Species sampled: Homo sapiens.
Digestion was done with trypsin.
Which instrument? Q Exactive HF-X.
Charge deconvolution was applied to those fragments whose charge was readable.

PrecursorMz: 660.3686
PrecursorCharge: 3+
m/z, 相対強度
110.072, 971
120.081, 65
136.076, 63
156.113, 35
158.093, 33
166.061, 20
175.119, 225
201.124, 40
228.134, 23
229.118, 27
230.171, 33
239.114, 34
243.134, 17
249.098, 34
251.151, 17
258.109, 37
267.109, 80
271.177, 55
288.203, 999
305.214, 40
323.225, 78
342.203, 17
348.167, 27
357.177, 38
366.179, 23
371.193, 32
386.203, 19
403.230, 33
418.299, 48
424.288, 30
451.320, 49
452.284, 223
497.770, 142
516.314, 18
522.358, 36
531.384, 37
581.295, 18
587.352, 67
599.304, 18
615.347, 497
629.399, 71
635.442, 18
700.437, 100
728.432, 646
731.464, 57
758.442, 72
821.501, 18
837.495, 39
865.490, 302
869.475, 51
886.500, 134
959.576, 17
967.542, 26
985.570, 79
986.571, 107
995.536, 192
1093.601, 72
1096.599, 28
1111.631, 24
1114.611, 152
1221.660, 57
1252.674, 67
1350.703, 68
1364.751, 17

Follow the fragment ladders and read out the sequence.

The precursor's neutral mass is 1978.084 Da, given m/z 660.3686 and charge 3+.

y ladder, starting at 19.018 for water plus a proton, read from the C-terminus:
y1 175.119: +156.101 = R
y2 288.203: +113.084 = L/I
y3 403.230: +115.027 = D
y4 516.314: +113.084 = L/I
y5 629.399: +113.085 = L/I
y6 758.442: +129.043 = E
y7 886.500: +128.058 = Q
y8 985.570: +99.070 = V
y9 1114.611: +129.041 = E
y11 1364.751: +250.140 = a gap, perhaps H + L/I
MH+ exceeds the last y ion by 614.34, corresponding to a gap, perhaps F + Y, after taking off the terminal +304.21

b fragments, read from the N-terminus, starting with one proton (1.007):
b1 452.284: +451.277 = F with the terminal +304.21
b2 615.347: +163.063 = Y
b3 728.432: +113.085 = L/I
b4 865.490: +137.058 = H
b6 1093.601: +228.111 = a gap, perhaps D + L/I, or E + V, or M + P
b7 1221.660: +128.059 = Q
b8 1350.703: +129.043 = E

The peptide comes out as (+304.21)-FYIHEVQELIDIR, calculated mass 1978.085 Da. Telling L from I takes more than these masses.

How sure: 0.99
Explained peaks: 110.072 is immonium H | 120.081 is immonium F | 136.076 is immonium Y | 158.093 is y1-17 | 175.119 is y1 | 201.124 is internal EV-28 | 228.134 is internal VQ | 229.118 is internal EV | 239.114 is internal HE-28 | 243.134 is internal EL | 249.098 is internal HE-18 | 251.151 is internal IH | 258.109 is internal QE | 267.109 is internal HE | 271.177 is y2-17 | 288.203 is y2 | 305.214 is tag ion | 342.203 is internal LID | 348.167 is internal HEV-18 | 357.177 is internal EVQ | 366.179 is internal HEV | 371.193 is internal QEL | 386.203 is y3-17 | 403.230 is y3 | 424.288 is a1 | 452.284 is b1 | 497.770 is b5(2+) | 516.314 is y4 | 587.352 is a2 | 615.347 is b2 | 629.399 is y5 | 700.437 is a3 | 728.432 is b3 | 758.442 is y6 | 837.495 is a4 | 865.490 is b4 | 869.475 is y7-17 | 886.500 is y7 | 985.570 is y8 | 1093.601 is b6 | 1096.599 is y9-18 | 1114.611 is y9 | 1221.660 is b7 | 1350.703 is b8 | 1364.751 is y11